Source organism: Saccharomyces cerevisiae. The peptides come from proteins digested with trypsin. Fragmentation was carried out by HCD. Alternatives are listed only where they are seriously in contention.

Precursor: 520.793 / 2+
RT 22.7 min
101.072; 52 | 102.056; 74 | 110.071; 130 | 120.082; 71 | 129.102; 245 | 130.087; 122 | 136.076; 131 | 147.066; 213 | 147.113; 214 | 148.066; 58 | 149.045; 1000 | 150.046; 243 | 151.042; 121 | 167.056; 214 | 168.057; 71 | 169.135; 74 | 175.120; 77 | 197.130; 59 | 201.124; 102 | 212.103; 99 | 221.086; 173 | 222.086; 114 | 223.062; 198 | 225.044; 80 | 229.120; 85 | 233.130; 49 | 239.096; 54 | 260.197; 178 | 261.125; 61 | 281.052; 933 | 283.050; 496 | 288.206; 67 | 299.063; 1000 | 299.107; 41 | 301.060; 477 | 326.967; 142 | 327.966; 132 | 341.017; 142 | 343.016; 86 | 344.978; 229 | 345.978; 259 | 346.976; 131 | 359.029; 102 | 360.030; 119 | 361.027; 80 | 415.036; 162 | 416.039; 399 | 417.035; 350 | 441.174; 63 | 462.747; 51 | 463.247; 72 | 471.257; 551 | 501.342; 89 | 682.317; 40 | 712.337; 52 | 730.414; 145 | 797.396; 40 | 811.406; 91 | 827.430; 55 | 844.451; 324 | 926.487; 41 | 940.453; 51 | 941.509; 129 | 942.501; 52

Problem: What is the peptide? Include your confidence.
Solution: VPNNDLQLK
Probability correct: 99%

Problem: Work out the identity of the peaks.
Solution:
y8++ 471.257
y7 844.451
y1-H2O 129.102
y1 147.113
y2 260.197
y6 730.414
y8 941.509
y1-NH3 130.087
y4 501.342
a2 169.135
b2 197.130
y7-NH3 827.430
imm. Q 101.072
y8-NH3++ 462.747

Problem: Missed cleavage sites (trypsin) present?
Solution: Count: 0.

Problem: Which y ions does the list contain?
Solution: y1, y2, y4, y6, y7 and y8.